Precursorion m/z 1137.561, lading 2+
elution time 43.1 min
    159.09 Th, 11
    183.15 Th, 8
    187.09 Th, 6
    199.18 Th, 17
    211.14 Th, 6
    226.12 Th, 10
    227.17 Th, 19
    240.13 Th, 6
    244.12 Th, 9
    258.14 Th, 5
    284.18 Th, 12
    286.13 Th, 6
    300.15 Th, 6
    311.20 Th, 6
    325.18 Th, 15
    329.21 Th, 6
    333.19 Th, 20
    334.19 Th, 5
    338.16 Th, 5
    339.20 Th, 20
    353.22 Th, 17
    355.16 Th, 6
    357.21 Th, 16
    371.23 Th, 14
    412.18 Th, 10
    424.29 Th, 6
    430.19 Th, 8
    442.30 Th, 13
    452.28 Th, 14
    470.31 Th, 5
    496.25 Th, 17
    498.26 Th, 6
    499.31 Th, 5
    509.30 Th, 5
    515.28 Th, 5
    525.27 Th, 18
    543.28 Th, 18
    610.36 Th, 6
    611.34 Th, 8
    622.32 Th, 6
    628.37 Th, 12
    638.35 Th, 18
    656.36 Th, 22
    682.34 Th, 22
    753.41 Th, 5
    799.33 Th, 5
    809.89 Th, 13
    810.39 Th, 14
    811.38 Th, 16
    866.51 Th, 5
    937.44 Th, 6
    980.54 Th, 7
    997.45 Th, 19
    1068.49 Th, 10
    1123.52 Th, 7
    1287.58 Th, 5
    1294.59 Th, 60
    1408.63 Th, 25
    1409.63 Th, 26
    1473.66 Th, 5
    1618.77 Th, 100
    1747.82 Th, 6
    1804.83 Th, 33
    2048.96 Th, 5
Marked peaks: 333.19 = y2, 496.25 = y3, 682.34 = y4, 811.38 = y5, 997.45 = y6, 1068.49 = y7, 1294.59 = y9, 1408.63 = y10, 1618.77 = y12, 809.89 = y12²⁺, 1747.82 = y13, 1804.83 = y14, 371.23 = b4, 656.36 = b7, 753.41 = b8, 980.54 = b10, 353.22 = b4-H2O, 452.28 = b5-H2O, 638.35 = b7-H2O, 199.18 = a2, 628.37 = a7, 211.14 = int(PI), 325.18 = int(PIN), 412.18 = int(NPEA), 622.32 = int(PINPEA), 159.09 = Imm-W, 810.39 = y12²⁺+i, 1409.63 = y10+i
Interpretation: ILGSVGEPINPEAWEWYWK [secure, 99%]
Mods: none
Chemical formula: C110H152N24O29
Theoretical neutral mass: 2273.1157 Da
Matched intensity: 66%
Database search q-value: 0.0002
Protein: Acetyl-coenzyme A synthetase (acs, Q8X5T5)
Residues: 382-400

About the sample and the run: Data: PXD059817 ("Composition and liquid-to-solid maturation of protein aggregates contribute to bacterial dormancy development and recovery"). In terms of species, the sample is from Escherichia coli. Conditions of this sample: material: cells; extract: insoluble protein aggregates (detergent-washed pellet). Proteins were proteolysed with trypsin. Instrument used: Q Exactive HF.